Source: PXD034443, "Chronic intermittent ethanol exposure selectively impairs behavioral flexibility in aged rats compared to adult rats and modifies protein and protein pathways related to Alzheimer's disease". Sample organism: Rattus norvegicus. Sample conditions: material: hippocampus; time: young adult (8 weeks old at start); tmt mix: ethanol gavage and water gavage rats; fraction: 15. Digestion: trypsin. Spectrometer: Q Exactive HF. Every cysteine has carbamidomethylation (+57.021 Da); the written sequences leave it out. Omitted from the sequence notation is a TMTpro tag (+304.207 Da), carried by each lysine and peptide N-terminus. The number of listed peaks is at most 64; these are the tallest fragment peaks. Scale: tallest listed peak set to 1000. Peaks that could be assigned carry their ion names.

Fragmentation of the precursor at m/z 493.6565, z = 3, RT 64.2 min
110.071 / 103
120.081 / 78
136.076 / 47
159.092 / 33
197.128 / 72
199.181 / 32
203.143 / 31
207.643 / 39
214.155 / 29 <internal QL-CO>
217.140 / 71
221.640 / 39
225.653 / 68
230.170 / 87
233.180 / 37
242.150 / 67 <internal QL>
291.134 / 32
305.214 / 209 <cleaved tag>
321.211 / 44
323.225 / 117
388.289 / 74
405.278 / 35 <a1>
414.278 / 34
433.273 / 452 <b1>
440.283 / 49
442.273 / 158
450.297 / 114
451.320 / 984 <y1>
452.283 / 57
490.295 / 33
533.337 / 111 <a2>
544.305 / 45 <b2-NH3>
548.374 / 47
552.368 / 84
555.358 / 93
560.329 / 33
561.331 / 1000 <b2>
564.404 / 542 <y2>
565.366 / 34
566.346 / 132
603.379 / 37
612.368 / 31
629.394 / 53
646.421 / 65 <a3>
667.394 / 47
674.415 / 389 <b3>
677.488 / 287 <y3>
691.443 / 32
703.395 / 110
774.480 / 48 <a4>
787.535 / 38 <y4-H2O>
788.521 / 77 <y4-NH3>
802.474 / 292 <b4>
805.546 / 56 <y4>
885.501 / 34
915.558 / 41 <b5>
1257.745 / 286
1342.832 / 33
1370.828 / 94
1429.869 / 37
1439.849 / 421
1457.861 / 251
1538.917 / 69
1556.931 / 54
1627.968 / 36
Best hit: QQLQLLK
Assignment confidence: high
Modified residues: only the fixed ones | Precursor mass error: -0.0 ppm | Matched intensity: 58% | Precursor neutral mass: 1477.948 Da